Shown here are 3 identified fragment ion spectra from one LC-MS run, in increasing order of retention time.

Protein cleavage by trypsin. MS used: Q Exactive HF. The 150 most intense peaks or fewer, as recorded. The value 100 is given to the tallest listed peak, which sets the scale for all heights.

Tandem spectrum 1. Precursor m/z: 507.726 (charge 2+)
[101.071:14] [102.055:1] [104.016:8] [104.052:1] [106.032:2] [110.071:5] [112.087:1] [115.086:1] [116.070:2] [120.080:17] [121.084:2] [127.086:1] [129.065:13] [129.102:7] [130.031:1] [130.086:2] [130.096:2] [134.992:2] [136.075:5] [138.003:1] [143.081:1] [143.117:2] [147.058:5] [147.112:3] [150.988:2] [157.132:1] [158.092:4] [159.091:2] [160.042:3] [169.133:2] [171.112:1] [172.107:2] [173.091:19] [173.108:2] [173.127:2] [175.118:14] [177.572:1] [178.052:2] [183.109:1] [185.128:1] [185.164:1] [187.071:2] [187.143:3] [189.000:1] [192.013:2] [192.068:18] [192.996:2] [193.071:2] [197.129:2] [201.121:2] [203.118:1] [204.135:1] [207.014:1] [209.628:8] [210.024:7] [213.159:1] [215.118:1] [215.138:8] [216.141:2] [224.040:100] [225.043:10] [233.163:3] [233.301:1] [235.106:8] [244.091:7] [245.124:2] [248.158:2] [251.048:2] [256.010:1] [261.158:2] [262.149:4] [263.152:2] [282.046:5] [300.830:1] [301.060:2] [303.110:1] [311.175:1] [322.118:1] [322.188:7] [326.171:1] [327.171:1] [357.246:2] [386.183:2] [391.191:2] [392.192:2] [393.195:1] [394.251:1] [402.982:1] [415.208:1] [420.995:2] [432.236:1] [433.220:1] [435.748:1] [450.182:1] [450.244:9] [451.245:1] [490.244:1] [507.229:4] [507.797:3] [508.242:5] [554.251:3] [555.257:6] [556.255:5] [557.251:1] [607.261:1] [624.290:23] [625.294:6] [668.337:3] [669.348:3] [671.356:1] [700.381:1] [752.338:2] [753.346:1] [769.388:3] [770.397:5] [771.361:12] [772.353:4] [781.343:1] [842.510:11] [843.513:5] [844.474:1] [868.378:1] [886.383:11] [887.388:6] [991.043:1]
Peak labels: 624.290 = y4, 120.080 = imm(F), 175.118 = y1, 101.071 = a2, 129.065 = b2, 771.361 = y5, 886.383 = y6, 450.244 = y3, 244.091 = b3, 322.188 = y2, 887.388 = y6 iso1, 625.294 = y4 iso1, 158.092 = y1-NH3, 121.084 = imm(F) iso1, 386.183 = y5(2+), 450.182 = internal FC[+71.0371]Q, 451.245 = y3 iso1, 432.236 = y3-H2O, 868.378 = y6-H2O, 112.087 = imm(R-NH3), 607.261 = y4-NH3, 433.220 = y3-NH3
Candidate: GADFC[+71.0371]QFR
Match probability: 90%

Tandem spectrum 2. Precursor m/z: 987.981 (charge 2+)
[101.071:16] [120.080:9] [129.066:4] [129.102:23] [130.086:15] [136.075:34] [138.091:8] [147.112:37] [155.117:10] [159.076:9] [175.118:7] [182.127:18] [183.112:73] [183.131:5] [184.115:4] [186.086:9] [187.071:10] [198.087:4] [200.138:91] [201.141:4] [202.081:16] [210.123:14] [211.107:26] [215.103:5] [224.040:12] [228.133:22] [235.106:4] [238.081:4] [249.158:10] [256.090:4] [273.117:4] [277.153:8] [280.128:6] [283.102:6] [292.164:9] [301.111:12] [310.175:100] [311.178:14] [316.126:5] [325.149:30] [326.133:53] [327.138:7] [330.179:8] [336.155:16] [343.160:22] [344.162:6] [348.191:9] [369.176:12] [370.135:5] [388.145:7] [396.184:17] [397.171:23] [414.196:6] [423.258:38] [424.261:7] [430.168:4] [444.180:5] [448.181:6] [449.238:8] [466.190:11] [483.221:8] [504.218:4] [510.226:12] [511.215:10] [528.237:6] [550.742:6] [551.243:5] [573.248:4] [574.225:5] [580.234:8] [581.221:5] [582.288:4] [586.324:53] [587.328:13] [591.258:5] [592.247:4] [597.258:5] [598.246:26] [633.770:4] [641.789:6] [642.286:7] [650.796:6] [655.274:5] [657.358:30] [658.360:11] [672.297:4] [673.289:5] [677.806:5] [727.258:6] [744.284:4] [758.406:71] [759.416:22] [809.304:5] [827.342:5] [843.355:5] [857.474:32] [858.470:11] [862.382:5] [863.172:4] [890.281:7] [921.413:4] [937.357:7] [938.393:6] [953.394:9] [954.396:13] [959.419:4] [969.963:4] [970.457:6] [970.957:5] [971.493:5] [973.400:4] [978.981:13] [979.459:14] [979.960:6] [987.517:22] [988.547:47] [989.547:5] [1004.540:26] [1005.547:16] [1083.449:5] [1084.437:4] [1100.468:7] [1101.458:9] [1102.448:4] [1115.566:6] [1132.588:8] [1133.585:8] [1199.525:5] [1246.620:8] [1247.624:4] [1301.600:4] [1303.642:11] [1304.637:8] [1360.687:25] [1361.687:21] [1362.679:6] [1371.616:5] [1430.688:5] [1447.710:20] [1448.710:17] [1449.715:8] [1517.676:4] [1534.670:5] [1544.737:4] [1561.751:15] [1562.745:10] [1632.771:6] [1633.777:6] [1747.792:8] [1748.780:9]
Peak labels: 310.175 = y2, 200.138 = a2, 758.406 = y6, 326.133 = b3-NH3, 586.324 = y4, 423.258 = y3, 147.112 = y1, 136.075 = imm(Y), 857.474 = y7, 657.358 = y5, 325.149 = b3-H2O, 1004.540 = y8, 211.107 = b2-NH3, 598.246 = b6-NH3, 1360.687 = y12, 129.102 = y1-H2O, 397.171 = b4-NH3, 759.416 = y6 iso1, 228.133 = b2, 343.160 = b3, 1361.687 = y12 iso1, 1447.710 = y13, 396.184 = b4-H2O, 1448.710 = y13 iso1, 336.155 = internal TAY, 101.071 = a1, 202.081 = internal NS, 1005.547 = y8 iso1, 1561.751 = y14, 130.086 = y1-NH3, 311.178 = y2 iso1, 979.459 = precursor-NH3(2+), 210.123 = b2-H2O, 954.396 = b10-NH3, 978.981 = precursor-H2O(2+), 587.328 = y4 iso1, 301.111 = internal DAN, 510.226 = b5-H2O, 858.470 = y7 iso1, 658.360 = y5 iso1, 249.158 = internal YI-CO, 187.071 = internal DA, 1562.745 = y14 iso1, 511.215 = b5-NH3, 348.191 = internal FVT, 292.164 = y2-H2O, 953.394 = b10-H2O, 1101.458 = b11-NH3, 120.080 = imm(F), 159.076 = internal DA-CO, 186.086 = internal AN, 449.238 = internal TAYI, 1132.588 = y9, 277.153 = internal YI, 1449.715 = y13 iso2, 1133.585 = y9 iso1, 330.179 = internal FVT-H2O, 388.145 = internal DANS, 424.261 = y3 iso1, 1100.468 = b11-H2O, 327.138 = b3-NH3 iso1, 528.237 = b5, 1115.566 = y9-NH3, 979.960 = precursor-NH3(2+) iso1, 414.196 = b4, 344.162 = b3 iso1, 1534.670 = b15-H2O, 843.355 = b9, 1371.616 = b14-H2O, 597.258 = b6-H2O, 316.126 = internal NSGG, 1430.688 = y13-NH3, 215.103 = internal VD, 273.117 = internal ANS, 201.141 = a2 iso1, 235.106 = internal AY, 672.297 = b7, 1544.737 = y14-NH3
Candidate: QVDANSGGNQFVTAYIYK
Match probability: 99%
Calculated mass: 1973.9483 Da | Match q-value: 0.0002 | Stretches of unproven order: Q1-V2, G8-N9

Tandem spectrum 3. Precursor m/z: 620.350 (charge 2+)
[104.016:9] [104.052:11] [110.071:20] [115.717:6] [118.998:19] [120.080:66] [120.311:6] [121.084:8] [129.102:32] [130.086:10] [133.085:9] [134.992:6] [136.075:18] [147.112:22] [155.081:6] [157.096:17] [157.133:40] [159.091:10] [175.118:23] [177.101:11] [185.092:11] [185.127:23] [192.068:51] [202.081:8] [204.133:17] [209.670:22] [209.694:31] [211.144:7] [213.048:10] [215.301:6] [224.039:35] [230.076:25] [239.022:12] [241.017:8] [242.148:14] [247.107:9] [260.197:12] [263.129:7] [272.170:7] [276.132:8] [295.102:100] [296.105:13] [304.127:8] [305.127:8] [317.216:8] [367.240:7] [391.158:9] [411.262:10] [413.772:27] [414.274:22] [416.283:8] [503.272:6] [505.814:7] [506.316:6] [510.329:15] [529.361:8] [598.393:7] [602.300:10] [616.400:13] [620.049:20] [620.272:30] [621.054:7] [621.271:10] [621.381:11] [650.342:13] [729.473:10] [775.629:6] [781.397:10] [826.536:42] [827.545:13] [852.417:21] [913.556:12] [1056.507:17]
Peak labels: 826.536 = y8, 129.102 = y1-H2O, 413.772 = y8(2+), 230.076 = b2, 414.274 = y8(2+) iso1, 147.112 = y1, 204.133 = y2, 510.329 = internal PLSIV, 827.545 = y8 iso1, 616.400 = y6, 913.556 = y9, 729.473 = y7, 213.048 = b2-NH3, 130.086 = y1-NH3, 529.361 = y5, 202.081 = a2, 416.283 = y4, 317.216 = y3, 598.393 = y6-H2O, 505.814 = y10(2+), 506.316 = y10(2+) iso1
Candidate: DNPSPLSIVLGK
Match probability: 99%
Calculated mass: 1238.6871 Da | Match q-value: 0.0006 | Stretches of unproven order: D1-N2